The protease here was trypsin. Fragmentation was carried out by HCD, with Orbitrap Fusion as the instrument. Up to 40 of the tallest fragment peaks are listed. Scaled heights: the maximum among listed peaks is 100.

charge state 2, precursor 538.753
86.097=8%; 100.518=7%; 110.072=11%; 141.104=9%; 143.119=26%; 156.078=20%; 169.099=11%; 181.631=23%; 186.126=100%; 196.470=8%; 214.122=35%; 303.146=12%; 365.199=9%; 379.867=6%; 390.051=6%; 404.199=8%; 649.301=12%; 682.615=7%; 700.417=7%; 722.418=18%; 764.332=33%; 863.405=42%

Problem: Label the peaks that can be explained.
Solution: 156.078 -> y1 | 303.146 -> y2 | 404.199 -> y3 | 649.301 -> y6 | 764.332 -> y7 | 863.405 -> y8 | 214.122 -> b2 | 186.126 -> a2 | 110.072 -> imm. H

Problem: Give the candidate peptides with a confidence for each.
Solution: NVVDGSTTFH
How sure: confident, 99%